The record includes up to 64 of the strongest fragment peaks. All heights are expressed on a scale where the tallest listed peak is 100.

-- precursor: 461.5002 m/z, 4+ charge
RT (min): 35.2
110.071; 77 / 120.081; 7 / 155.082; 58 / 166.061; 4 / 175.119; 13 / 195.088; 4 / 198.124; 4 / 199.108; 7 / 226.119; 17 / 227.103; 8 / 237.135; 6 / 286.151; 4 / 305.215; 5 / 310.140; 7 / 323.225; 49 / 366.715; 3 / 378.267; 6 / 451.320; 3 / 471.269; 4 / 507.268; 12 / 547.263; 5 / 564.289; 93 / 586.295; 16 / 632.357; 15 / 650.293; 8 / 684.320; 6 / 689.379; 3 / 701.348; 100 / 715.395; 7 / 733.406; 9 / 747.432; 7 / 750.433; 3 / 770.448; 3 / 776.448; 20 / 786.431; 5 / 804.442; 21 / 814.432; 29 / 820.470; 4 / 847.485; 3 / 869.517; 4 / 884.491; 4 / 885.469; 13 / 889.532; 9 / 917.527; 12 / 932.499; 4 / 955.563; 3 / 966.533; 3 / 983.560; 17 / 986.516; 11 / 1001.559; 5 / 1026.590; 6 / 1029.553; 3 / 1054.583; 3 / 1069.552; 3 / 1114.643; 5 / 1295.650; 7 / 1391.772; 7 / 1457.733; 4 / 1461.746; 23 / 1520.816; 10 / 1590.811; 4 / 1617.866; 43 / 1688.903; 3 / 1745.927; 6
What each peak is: 175.12 [y1 +R]; 507.27 [y4 +GFQ]; 564.29 [y5 +G]; 701.35 [y6 +H]; 814.43 [y7 +L]; 885.47 [y8 +A]; 986.52 [y9 +T]; 1029.55 [b8]; 286.15 [y2-NH3]; 547.26 [y5-NH3]; 684.32 [y6-NH3]; 1069.55 [y10-H2O]; 1295.65 [y12-H2O]; 1001.56 [a8]; 195.09 [internal-HG]; 199.11 [internal-PE-CO]; 226.12 [internal-GAP]; 227.10 [internal-PE]; 110.07 [imm(H)]; 120.08 [imm(F)]; 305.22 [cleaved tag]
Candidate: [TMTpro]-PGAPETTALHGGFQR (firm)
Modifications: a TMTpro tag on the N-terminus; Calculated mass: 1841.9709 Da; Order not shown by the fragments: P1-T6, G12-Q14

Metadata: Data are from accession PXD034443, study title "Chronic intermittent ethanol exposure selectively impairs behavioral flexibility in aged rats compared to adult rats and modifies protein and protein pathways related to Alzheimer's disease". This one is from Rattus norvegicus. Sample details: material: hippocampus; time: young adult (8 weeks old at start); tmt mix: ethanol gavage and water gavage rats; fraction: 1. Digest: trypsin. Analysis was carried out on Q Exactive HF.